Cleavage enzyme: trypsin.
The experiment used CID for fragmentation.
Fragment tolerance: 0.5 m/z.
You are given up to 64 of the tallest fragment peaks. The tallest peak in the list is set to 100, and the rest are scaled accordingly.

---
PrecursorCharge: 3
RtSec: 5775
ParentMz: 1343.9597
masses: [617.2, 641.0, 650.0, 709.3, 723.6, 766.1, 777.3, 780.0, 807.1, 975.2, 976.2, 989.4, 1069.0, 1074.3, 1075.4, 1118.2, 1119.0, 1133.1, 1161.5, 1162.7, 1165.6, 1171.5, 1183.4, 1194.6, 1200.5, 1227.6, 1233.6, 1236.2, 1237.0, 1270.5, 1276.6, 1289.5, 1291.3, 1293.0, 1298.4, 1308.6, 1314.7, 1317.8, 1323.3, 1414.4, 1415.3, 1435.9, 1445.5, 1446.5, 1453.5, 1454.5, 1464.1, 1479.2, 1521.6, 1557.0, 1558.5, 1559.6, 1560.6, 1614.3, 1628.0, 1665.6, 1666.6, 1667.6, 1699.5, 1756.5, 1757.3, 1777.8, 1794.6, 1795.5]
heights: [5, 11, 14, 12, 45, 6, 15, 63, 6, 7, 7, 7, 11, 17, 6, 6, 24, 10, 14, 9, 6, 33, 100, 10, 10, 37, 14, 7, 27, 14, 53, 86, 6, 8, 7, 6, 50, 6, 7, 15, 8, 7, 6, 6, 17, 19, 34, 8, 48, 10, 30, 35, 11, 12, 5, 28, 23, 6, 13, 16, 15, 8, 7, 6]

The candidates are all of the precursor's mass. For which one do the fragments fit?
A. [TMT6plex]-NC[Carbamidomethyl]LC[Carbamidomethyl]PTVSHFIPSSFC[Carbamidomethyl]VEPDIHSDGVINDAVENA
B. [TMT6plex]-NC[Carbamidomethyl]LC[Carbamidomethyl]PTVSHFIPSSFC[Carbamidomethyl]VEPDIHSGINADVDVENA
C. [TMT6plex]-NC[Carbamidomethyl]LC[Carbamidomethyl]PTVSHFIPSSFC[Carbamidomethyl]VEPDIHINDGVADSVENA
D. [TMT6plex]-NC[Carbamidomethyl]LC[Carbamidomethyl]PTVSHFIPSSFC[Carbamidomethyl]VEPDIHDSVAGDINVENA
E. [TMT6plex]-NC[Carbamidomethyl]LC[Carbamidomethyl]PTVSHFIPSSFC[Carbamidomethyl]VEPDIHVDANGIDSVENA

E, i.e. [TMT6plex]-NC[Carbamidomethyl]LC[Carbamidomethyl]PTVSHFIPSSFC[Carbamidomethyl]VEPDIHVDANGIDSVENA. Per candidate, the matched b and y ions number 22 for A, 22 for B, 24 for C, 22 for D and 26 for E.

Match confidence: 99%
Peaks accounted for: b18^2+ (1183.4) | b20^2+ (1289.5) | b11^2+ (780.0) | b32^3+ (1276.6) | b24^2+ (1521.6) | b10^2+ (723.6) | b11 13C (1559.6) | b23^2+ (1464.1) | b29^3+ (1171.5) | b11 (1558.5) | y16 (1665.6) | y23^2+ (1237.0) | b17^2+ (1119.0) | y16 13C (1666.6) | b23-H2O^2+ (1454.5) | b7 (1074.3) | y14 (1453.5) | b29^2+ (1756.5) | b22^2+ (1414.4) | b4 (777.3) | b8 (1161.5) | a9 or b32-H2O^3+ (1270.5) | b9^2+ (650.0) | b16^2+ (1069.0) | b25^2+ (1557.0) | b8 13C (1162.7) | y24^2+ (1293.0) | b6 (975.2) | b9 (1298.4) | y10 (989.4) | y17 (1794.6) | y17 13C (1795.5) | b10 13C (1446.5) | b10 (1445.5) | b7 13C (1075.4) | b3 (617.2)